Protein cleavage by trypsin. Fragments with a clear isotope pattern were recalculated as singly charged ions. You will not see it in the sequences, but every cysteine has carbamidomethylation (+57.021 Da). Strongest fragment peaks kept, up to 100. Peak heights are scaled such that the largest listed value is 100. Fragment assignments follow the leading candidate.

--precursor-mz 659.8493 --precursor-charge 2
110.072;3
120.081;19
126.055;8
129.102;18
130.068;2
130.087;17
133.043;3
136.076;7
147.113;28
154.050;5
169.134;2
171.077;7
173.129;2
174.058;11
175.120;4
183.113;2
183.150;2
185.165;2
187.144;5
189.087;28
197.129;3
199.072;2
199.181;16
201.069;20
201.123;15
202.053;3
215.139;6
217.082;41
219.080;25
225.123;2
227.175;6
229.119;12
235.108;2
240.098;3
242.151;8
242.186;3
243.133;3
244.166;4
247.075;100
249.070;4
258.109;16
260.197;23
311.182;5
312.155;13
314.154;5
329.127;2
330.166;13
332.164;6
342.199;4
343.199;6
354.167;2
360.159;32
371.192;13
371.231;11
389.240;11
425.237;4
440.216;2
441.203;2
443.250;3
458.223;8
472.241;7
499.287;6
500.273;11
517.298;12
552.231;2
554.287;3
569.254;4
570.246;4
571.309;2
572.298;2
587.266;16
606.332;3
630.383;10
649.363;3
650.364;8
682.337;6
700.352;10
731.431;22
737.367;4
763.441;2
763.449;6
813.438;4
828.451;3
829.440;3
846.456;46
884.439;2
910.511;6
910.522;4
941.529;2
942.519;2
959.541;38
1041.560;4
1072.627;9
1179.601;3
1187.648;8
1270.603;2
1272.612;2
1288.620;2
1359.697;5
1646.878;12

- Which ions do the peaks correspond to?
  {"247.075": "b2", "846.456": "y7", "217.082": "internal DT", "959.541": "y8", "360.159": "b3", "189.087": "internal DT-CO", "147.113": "y1", "219.080": "a2", "260.197": "y2", "731.431": "y6", "129.102": "y1-H2O", "130.087": "y1-NH3", "258.109": "internal QE", "199.181": "internal IL-CO", "201.123": "internal DI-CO", "312.155": "internal LDT-H2O", "330.166": "internal LDT", "371.192": "internal LQE", "229.119": "internal DI", "517.298": "y4", "371.231": "y3-H2O", "389.240": "y3", "500.273": "y4-NH3", "630.383": "y5", "1072.627": "y9", "1187.648": "y10", "242.151": "internal LQ", "458.223": "internal DTLQ", "472.241": "internal TLQE", "227.175": "internal IL", "215.139": "internal TL", "332.164": "a3", "499.287": "y4-H2O", "343.199": "internal TLQ", "187.144": "internal TL-CO", "443.250": "internal ILDT", "828.451": "y7-H2O", "240.098": "internal QE-H2O", "197.129": "internal TL-H2O", "242.186": "y2-H2O", "243.133": "internal EI", "941.529": "y8-H2O", "225.123": "internal EI-H2O", "942.519": "y8-NH3", "199.072": "internal DT-H2O"}

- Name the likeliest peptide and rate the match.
  - MDILDTLQEIK: 0.99

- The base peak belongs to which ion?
  mz=247.075; ion=b2; description=the first 2 residues (MD), charge 1+

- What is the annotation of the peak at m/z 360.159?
  The signal at m/z 360.159 is annotated b3: the first 3 residues (MDI), charge 1+.

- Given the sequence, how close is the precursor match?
  A theoretical m/z of 659.8498 puts the error at -0.7 ppm.